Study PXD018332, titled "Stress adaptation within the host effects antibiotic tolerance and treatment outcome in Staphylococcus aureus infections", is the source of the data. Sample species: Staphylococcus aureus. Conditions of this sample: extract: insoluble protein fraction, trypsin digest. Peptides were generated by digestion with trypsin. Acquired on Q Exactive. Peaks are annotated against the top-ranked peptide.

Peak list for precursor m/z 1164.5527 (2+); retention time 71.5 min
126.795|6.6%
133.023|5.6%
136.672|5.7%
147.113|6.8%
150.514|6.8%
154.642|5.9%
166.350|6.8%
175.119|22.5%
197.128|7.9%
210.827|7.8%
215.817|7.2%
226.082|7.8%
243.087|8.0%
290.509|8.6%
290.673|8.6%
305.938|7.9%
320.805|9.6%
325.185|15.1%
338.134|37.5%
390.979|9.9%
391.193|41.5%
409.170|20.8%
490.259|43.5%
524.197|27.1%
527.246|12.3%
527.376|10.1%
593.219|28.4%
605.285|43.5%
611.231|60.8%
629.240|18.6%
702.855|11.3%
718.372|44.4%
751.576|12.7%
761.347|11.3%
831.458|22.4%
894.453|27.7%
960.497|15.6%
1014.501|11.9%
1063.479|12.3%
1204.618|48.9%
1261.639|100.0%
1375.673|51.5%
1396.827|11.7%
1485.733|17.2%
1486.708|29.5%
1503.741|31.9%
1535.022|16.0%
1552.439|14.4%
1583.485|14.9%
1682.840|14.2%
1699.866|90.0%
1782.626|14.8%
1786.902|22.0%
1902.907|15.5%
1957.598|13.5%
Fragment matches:
* 175.119 = y1 +R
* 391.193 = y3 +TD
* 490.259 = y4 +V
* 605.285 = y5 +D
* 718.372 = y6 +L
* 831.458 = y7 +I
* 960.497 = y8 +E
* 1204.618 = y10 +PF
* 1261.639 = y11 +G
* 1375.673 = y12 +N
* 1503.741 = y13 +Q
* 1699.866 = y15 +PV
* 1786.902 = y16 +S
* 629.240 = b6
* 1485.733 = y13-H2O
* 1486.708 = y13-NH3
* 1682.840 = y15-NH3
* 338.134 = b3-H2O
* 409.170 = b4-H2O
* 524.197 = b5-H2O
* 611.231 = b6-H2O
* 197.128 = internal PV
* 325.185 = internal PVQ
Peptide: EPEADSPVQNGPFEILDVTDR (confident, 99%)
Formula: C100H154N26O38; Intensity explained: 70%; Source protein: Uncharacterized epimerase/dehydratase SAV0553 (SAV0553, Q99W56); Protein's organism: Staphylococcus aureus; Observed mass: 2327.091 Da; Residues the ladder does not order: E1-D5, P7-V8, P12-F13, T19-D20